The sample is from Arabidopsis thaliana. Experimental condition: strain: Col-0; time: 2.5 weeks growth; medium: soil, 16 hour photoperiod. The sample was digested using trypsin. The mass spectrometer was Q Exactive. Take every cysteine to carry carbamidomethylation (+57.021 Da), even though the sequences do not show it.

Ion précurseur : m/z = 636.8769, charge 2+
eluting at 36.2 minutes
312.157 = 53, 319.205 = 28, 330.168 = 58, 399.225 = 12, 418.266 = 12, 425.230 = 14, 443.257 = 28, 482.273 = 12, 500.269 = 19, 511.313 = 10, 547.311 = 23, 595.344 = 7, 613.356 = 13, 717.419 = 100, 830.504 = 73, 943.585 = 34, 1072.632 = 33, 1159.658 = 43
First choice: LSELLGIEVTKA
ID confidence: confident
Modifications: none; Chemical formula: C57H101N13O19; Mass error: +4.4 ppm; Share of listed intensity explained: 85%; Bonds covered: 8 of 11; From protein: Phosphoglycerate kinase 1, chloroplastic (PGK1, Q9LD57); Species: Arabidopsis thaliana; Measured neutral mass: 1271.739 Da; Termini: one end was not made by the enzyme
Fragment ions:
y4	418.266
y5	547.311
y7	717.419
y8	830.504
y9	943.585
y10	1072.632
y11	1159.658
b3	330.168
b4	443.257
b6	613.356
b3-H2O	312.157
b6-H2O	595.344
int. GIEV	399.225